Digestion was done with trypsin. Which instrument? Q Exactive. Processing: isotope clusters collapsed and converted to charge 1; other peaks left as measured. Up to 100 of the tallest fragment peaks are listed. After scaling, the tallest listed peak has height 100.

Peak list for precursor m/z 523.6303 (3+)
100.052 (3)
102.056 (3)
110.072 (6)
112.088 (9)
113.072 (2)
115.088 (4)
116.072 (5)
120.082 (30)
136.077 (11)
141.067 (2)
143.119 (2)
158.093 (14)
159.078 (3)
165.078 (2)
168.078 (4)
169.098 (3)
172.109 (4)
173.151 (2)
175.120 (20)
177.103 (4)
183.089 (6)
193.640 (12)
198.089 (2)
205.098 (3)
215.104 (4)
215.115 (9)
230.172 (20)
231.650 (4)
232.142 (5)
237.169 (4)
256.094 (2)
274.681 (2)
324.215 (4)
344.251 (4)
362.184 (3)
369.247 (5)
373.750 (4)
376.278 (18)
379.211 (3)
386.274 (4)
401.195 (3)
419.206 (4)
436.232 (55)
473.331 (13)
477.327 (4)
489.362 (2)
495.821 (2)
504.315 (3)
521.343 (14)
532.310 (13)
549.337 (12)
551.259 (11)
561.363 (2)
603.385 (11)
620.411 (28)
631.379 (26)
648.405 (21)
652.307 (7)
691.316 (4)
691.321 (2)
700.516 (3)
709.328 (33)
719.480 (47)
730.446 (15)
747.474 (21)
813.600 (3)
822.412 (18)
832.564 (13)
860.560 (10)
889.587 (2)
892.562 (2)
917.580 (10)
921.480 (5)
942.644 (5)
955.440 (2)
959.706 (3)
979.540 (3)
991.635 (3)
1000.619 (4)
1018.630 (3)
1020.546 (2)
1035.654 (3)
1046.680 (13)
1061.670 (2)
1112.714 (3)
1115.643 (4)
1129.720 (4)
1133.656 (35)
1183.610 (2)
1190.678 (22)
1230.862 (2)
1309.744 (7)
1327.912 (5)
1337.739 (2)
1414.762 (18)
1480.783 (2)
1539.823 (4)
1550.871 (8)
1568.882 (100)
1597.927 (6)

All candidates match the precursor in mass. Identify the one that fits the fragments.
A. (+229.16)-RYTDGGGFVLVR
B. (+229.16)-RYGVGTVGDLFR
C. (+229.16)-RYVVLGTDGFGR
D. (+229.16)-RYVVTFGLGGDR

Best fit: C

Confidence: 99%
Peak identities: 112.088: imm. R-NH3 | 120.082: imm. F | 136.077: imm. Y | 141.067: int GT-H2O | 158.093: y1-NH3 | 159.078: int GT | 175.120: y1 | 177.103: int GF-CO | 193.640: b1++ | 205.098: int GF | 215.115: y2-NH3 | 230.172: intact tag | 232.142: y2 | 362.184: y3-NH3 | 379.211: y3 | 386.274: b1 | 419.206: y4-NH3 | 436.232: y4 | 521.343: a2 | 532.310: b2-NH3 | 549.337: b2 | 551.259: y5 | 620.411: a3 | 631.379: b3-NH3 | 648.405: b3 | 652.307: y6 | 691.316: y7-H2O | 709.328: y7 | 719.480: a4 | 730.446: b4-NH3 | 747.474: b4 | 822.412: y8 | 832.564: a5 | 860.560: b5 | 889.587: a6 | 917.580: b6 | 921.480: y9 | 1000.619: b7-H2O | 1018.630: b7 | 1020.546: y10 | 1115.643: b8-H2O | 1133.656: b8 | 1183.610: y11 | 1190.678: b9 | 1309.744: a10 | 1337.739: b10 | 1568.882: prec